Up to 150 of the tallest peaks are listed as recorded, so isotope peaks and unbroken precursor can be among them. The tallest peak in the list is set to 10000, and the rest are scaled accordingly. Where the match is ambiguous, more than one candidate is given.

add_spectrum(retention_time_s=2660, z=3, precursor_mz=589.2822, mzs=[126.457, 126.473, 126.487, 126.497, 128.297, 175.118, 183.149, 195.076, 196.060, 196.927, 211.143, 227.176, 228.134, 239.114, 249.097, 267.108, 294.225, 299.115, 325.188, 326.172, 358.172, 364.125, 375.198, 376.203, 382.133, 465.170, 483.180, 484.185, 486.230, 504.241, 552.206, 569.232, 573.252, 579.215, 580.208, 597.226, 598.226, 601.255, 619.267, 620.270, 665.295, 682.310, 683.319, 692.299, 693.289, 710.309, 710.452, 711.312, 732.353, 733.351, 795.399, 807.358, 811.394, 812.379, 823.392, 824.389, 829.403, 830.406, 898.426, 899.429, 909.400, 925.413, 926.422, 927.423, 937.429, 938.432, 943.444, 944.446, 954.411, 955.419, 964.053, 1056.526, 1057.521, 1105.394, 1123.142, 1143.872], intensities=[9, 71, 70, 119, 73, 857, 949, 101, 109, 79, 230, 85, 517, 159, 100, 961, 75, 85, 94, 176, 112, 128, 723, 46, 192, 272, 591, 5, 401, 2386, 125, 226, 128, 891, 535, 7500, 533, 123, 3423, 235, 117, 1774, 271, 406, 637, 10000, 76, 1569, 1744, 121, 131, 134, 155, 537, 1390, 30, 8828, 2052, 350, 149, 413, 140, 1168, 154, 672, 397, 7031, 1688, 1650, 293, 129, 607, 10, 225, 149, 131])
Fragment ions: y1 175.118, y3 375.198, y4 504.241, y5 619.267, y6 732.353, y7 829.403, y8 943.444, y9 1056.526, b2 267.108, b3 382.133, b4 483.180, b5 597.226, b5++ 299.115, b6 710.309, b7 823.392, b8 937.429, y3-NH3 358.172, y4-H2O 486.230, y5-H2O 601.255, y7-H2O 811.394, y7-NH3 812.379, y8-NH3 926.422, b2-H2O 249.097, b3-H2O 364.125, b4-H2O 465.170, b5-H2O 579.215, b6-H2O 692.299, b6-NH3 693.289, a2 239.114, a5 569.232, a6 682.310, a7 795.399, internal PL-CO 183.149, internal PL 211.143, internal II 227.176, internal NI 228.134, internal INP 325.188, internal PLD 326.172, y3 isotope 376.203, b4 isotope 484.185, b5 isotope 598.226, y5 isotope 620.270, a6 isotope 683.319, b6 isotope 711.312, y6 isotope 733.351, b7 isotope 824.389, y7 isotope 830.406, y8-NH3 isotope 927.423, b8 isotope 938.432, y8 isotope 944.446, y9 isotope 1057.521
ID: HEDTNIINPLDEAER
ID confidence: firm, 99%
Formula: C73H116N22O29
Error: -1.7 ppm
Explained intensity: 92%
Backbone bonds with an ion: 12 of 14
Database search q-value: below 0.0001
Observed mass: 1764.825 Da

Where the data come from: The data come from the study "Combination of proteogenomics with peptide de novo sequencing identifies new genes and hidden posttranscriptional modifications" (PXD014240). The biological source of the sample is Sordaria macrospora. Sample details: strain: R19027 (wild type); genotype: wild type; genome: PRJNA391581; material: mycelium; time: 7 days; medium: BMM liquid medium; method: trypsin digestion, pH 8. Digestion was done with trypsin.